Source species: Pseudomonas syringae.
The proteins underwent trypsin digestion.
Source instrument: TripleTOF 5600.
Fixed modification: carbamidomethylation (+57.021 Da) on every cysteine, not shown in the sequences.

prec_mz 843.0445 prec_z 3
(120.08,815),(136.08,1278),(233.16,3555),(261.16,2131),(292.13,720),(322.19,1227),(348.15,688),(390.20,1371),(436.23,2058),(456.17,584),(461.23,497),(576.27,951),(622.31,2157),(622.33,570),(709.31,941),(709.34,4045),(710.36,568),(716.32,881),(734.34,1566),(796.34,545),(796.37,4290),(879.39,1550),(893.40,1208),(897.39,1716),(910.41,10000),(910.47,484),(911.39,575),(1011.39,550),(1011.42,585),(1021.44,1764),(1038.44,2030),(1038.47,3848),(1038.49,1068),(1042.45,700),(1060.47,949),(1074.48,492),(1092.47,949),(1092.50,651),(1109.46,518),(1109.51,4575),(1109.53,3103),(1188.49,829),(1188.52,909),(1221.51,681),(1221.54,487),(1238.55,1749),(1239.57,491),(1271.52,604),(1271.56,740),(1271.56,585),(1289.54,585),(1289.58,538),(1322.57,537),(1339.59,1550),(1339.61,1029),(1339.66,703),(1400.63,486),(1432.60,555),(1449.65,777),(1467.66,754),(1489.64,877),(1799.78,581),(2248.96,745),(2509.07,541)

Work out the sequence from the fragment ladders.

Precursor m/z 843.0445 at 3+ works out to 2526.112 Da neutral mass.

Reading from the C-terminal end, the y series starts at water plus a proton (19.018):
y2 322.19: +303.17 = a gap that may be F + R (this step gives no order)
y3 436.23: +114.04 = N
y4 622.31: +186.08 = W
y5 709.34: +87.03 = S
y6 796.37: +87.03 = S
y7 910.41: +114.04 = N
y8 1038.47: +128.06 = Q
y9 1109.51: +71.04 = A
y10 1238.55: +129.04 = E
y11 1339.61: +101.06 = T
y12 1467.66: +128.05 = Q
Delta (MH+ - last y): 1059.46 = a stretch that the mass alone does not identify

b series (read from the N-terminus; start 1.007, a proton):
b2 261.16: +260.15 = a gap that may be F + L/I (this step gives no order)
b3 390.20: +129.04 = E
b 576.27: +186.07 = a gap that may be W, or A + D, or E + G (this step gives no order)
b 734.34: +158.07 = a gap that may be A + S, or G + T (this step gives no order)
b 897.39: +163.05 = Y
b 1060.47: +163.08 = Y
b 1188.52: +128.05 = Q
b 1289.58: +101.06 = T
b 1489.64: +200.06 = a gap that may be A + E (this step gives no order)

Result: [260.15]E[186.07][158.07]YYQTEAQNSSWN[303.17], incomplete where a mass is shown.

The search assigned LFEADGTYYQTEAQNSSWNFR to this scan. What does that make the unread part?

260.15: LF, 260.152 by calculation
186.07: AD, 186.064 by calculation
158.07: GT, 158.069 by calculation
303.17: FR, 303.170 by calculation
Its calculated mass is 2526.109 Da, and the precursor gives 2526.112.

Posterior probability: 99%
Interpreted peaks: 322.19: y2 | 436.23: y3 | 622.31: y4 | 709.34: y5 | 796.37: y6 | 910.41: y7 | 1038.47: y8 | 1109.51: y9 | 1238.55: y10 | 1339.61: y11 | 1467.66: y12 | 261.16: b2 | 390.20: b3 | 576.27: b5 | 734.34: b7 | 897.39: b8 | 1060.47: b9 | 1188.52: b10 | 1289.58: b11 | 1489.64: b13 | 893.40: y7-17 | 1021.44: y8-17 | 1092.47: y9-17 | 1221.54: y10-17 | 1322.57: y11-17 | 1449.65: y12-18 | 2248.96: y19-18 | 716.32: b7-18 | 879.39: b8-18 | 1042.45: b9-18 | 1271.56: b11-18 | 233.16: a2 | 292.13: YQ internal | 348.15: FEA internal | 120.08: Imm-F | 136.08: Imm-Y